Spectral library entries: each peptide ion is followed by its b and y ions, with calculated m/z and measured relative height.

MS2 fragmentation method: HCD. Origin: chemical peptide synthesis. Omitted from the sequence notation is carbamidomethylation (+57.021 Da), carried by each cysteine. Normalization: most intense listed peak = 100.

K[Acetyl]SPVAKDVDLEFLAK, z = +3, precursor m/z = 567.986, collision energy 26
147.113|2 "y1"
218.150|2 "y2"
258.145|19 "b2"
331.234|1 "y3"
384.716|2 "b7++"
434.250|1 "b8++"
454.266|2 "b4"
478.302|2 "y4"
491.764|2 "b9++"
525.303|2 "b5"
589.327|3 "y10++"
607.345|3 "y5"
612.827|2 "b11++"
624.845|7 "y11++"
674.380|3 "y12++"
720.429|4 "y6"
722.906|100 "y13++"
766.422|13 "y14++"
768.425|1 "b7"
835.456|7 "y7"
934.524|2 "y8"
1049.551|5 "y9"
1177.646|2 "y10"
1248.683|2 "y11"

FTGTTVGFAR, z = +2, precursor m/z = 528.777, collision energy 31
175.119|14 "y1"
246.156|5 "y2"
249.123|31 "b2"
275.161|1 "y5++"
376.208|1 "y7++"
393.224|3 "y3"
407.193|3 "b4"
450.246|37 "y4"
455.243|2 "y9++"
508.240|1 "b5"
549.314|22 "y5"
650.362|28 "y6"
751.410|13 "y7"
808.431|100 "y8"
909.479|20 "y9"

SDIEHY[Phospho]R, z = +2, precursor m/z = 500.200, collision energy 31
175.119|12 "y1"
203.066|24 "b2"
316.150|15 "b3"
342.629|16 "y4++"
399.171|77 "y5++"
418.149|32 "y2"
445.193|3 "b4"
456.684|34 "y6++"
555.208|100 "y3"
582.252|6 "b5"
684.250|48 "y4"
797.334|30 "y5"
825.281|2 "b6"
912.361|3 "y6"

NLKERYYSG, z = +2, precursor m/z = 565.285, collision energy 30
163.071|14 "y2"
228.134|21 "b2"
321.190|3 "b5++"
402.722|5 "b6++"
451.722|50 "y7++"
484.253|17 "b7++"
508.264|37 "y8++"
527.769|13 "b8++"
641.373|4 "b5"
645.299|11 "y5"
774.342|64 "y6"
804.436|5 "b6"
902.437|100 "y7"
967.500|7 "b7"
1015.521|4 "y8"

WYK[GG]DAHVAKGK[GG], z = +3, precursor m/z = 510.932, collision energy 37
261.156|78 "y1"
318.177|78 "y2"
350.150|6 "b2"
377.222|30 "y6++"
412.741|18 "y7++"
446.272|53 "y3"
470.254|14 "y8++"
517.309|100 "y4"
591.323|42 "y9++"
592.288|12 "b3"
616.378|74 "y5"
672.855|36 "y10++"
707.315|4 "b4"
753.437|29 "y6"
824.474|18 "y7"
915.411|4 "b6"
939.501|29 "y8"

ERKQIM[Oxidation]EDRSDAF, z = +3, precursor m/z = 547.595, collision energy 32
166.086|100 "y1"
237.123|13 "y2"
271.656|8 "b4++"
286.151|4 "b2"
328.198|10 "b5++"
401.716|3 "b6++"
414.246|12 "b3"
466.237|3 "b7++"
523.750|3 "b8++"
595.283|10 "y5"
601.801|3 "b9++"
645.317|2 "b10++"
655.389|6 "b5"
702.830|86 "b11++"
710.310|18 "y6"
738.349|58 "b12++"
839.353|44 "y7"
931.467|2 "b7"
986.388|14 "y8"
1099.472|3 "y9"

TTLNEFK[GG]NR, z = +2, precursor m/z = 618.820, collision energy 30
175.119|5 "y1"
203.103|35 "b2"
289.162|16 "y2"
430.230|3 "b4"
461.230|6 "y6++"
517.773|12 "y7++"
531.300|31 "y3"
559.272|8 "b5"
568.296|6 "y8++"
678.368|52 "y4"
807.411|38 "y5"
921.454|100 "y6"
1034.538|49 "y7"
1135.585|5 "y8"

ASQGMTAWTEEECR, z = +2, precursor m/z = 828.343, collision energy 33
159.076|7 "b2"
175.119|15 "y1"
287.135|4 "b3"
335.150|30 "y2"
344.156|25 "b4"
464.192|19 "y3"
475.197|5 "b5"
505.206|1 "y7++"
576.245|3 "b6"
593.235|28 "y4"
647.282|4 "b7"
722.277|28 "y5"
823.325|80 "y6"
833.361|2 "b8"
1009.404|100 "y7"
1080.442|65 "y8"
1181.489|93 "y9"
1312.530|21 "y10"
1369.551|54 "y11"
1497.610|2 "y12"

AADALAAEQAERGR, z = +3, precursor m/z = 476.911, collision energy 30
143.081|19 "b2"
175.119|78 "y1"
232.140|68 "y2"
258.108|25 "b3"
329.146|22 "b4"
358.694|5 "y6++"
388.242|16 "y3"
423.215|4 "y7++"
442.230|62 "b5"
458.733|22 "y8++"
494.252|72 "y9++"
513.267|85 "b6"
517.284|5 "y4"
550.794|49 "y10++"
584.304|100 "b7"
586.313|46 "y11++"
588.321|2 "y5"
643.826|100 "y12++"
679.345|17 "y13++"
716.380|3 "y6"

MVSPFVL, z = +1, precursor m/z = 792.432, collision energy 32
231.116|35 "b2"
231.170|35 "y2"
318.148|38 "b3"
378.239|9 "y3"
415.201|14 "b4"
475.292|100 "y4"
562.269|37 "b5"
661.338|16 "b6"